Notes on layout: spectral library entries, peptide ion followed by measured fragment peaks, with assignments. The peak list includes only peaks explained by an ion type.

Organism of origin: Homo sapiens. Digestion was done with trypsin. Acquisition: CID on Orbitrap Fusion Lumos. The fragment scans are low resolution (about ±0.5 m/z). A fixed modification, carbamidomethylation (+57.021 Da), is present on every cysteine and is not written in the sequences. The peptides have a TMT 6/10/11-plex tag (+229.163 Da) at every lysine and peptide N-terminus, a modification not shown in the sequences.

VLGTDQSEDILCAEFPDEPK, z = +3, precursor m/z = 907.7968
```
{376.3, 45} = y1
{407.9, 51} = y5 2+
{473.4, 263} = y2
{474.3, 69} = y2 iso1
{602.5, 40} = y3
{644.5, 162} = b10 2+
{661.4, 30} = y9 2+
{701.0, 200} = b11 2+
{717.6, 53} = y4
{781.1, 137} = b12 2+
{796.5, 30} = y5-H2O
{814.6, 1000} = y5
{815.5, 83} = y5 iso1
{816.5, 145} = b13 2+
{843.5, 40} = b6
{872.1, 55} = b14-H2O 2+
{881.1, 393} = b14 2+
{954.6, 312} = b15 2+
{961.6, 269} = y6
{962.5, 40} = y6 iso1
{1059.7, 49} = b8
{1072.6, 34} = y7-H2O
{1090.7, 90} = y7
{1125.2, 80} = b18 2+
{1161.6, 55} = y8
{1174.7, 67} = b9
{1287.8, 224} = b10
{1288.7, 29} = b10 iso1
{1321.7, 32} = y9
{1400.8, 262} = b11
{1401.8, 49} = b11 iso1
{1560.8, 61} = b12
{1760.9, 92} = b14
{1907.9, 84} = b15
```
Assignment confidence: very high, 99%

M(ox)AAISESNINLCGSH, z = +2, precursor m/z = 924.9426
```
{300.2, 274} = y3
{460.2, 475} = y4
{519.3, 238} = b3
{573.2, 643} = y5
{632.5, 505} = b4
{687.2, 972} = y6
{688.1, 186} = y6 iso1
{800.5, 223} = y7
{820.5, 269} = a6
{848.5, 311} = b6
{916.1, 552} = p-H2O 2+
{1001.5, 309} = y9
{1049.5, 284} = b8
{1162.7, 847} = b9
{1217.5, 571} = y11
{1276.8, 790} = b10
{1330.6, 228} = y12
{1389.8, 1000} = b11
{1472.7, 286} = y14
{1473.8, 166} = y14 iso1
{1549.8, 442} = b12
{1693.8, 812} = b14
```
Assignment confidence: very high, 99%

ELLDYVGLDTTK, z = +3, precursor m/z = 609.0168
```
{376.3, 911} = y1
{477.3, 452} = y2
{481.9, 272} = y7 2+ or b6 2+
{510.4, 491} = b7 2+
{560.4, 90} = y3-H2O
{566.9, 571} = b8 2+
{578.5, 257} = y3
{603.1, 209} = p-H2O 3+
{624.5, 68} = b9 2+
{674.8, 599} = b10 2+
{693.4, 317} = y4
{700.5, 104} = b4
{716.4, 1000} = b11-H2O 2+
{863.5, 282} = b5 or y6
{962.6, 347} = y7 or b6
{1019.6, 413} = b7
{1020.5, 117} = b7 iso1
{1132.7, 65} = b8
```
Assignment confidence: very high, 99%